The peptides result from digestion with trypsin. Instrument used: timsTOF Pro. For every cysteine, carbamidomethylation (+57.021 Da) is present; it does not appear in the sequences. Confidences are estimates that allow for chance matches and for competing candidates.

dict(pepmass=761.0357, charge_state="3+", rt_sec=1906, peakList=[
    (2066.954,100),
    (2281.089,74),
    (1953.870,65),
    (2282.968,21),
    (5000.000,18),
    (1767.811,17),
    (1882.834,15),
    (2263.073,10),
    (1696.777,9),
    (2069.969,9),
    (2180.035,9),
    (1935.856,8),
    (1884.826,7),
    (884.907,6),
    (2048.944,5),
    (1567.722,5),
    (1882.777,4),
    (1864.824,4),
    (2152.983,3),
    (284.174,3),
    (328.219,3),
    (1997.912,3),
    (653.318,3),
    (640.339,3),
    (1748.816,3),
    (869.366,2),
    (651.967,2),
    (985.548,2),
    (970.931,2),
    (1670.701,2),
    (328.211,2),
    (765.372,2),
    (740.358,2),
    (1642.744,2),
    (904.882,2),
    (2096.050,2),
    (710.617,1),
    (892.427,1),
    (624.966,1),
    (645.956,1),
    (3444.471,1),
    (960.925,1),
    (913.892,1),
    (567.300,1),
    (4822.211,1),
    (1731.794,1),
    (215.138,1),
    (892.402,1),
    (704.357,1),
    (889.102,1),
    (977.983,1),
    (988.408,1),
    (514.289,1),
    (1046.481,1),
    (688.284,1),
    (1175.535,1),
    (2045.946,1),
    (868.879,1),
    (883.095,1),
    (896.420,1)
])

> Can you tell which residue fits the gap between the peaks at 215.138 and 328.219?
That is a gap of 113.081, so it matches leucine or isoleucine (L/I) (residue mass 113.084).

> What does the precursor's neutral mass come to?
2280.085 Da, i.e. (m/z − 1.00728) × 3.

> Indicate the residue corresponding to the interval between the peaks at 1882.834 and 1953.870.
Peak-to-peak difference 71.036; matches alanine (A), residue mass 71.037.

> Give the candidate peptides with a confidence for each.
TLIADAEFDREQHDEVQHK - 0.99

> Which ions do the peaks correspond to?
284.174  y2
640.339  y5
892.427  y7
653.318  y10(2+)
1567.722  y12
1696.777  y13
1767.811  y14
1882.834  y15
1953.870  y16
2066.954  y17
2180.035  y18
215.138  b2
328.219  b3
514.289  b5
1997.912  b17
1864.824  y15-H2O
1935.856  y16-H2O
2048.944  y17-H2O
2281.089  p

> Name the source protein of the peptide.
Biopterin-dependent aromatic amino acid hydroxylase family profile domain-containing protein (EDS130_LOCUS31694, A0A815F5X9, Adineta ricciae), residues 29 to 47 (not unique: other genes encoding it, 6).

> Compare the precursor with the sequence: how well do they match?
Error in ppm: +3.6 (calculated m/z 761.0330).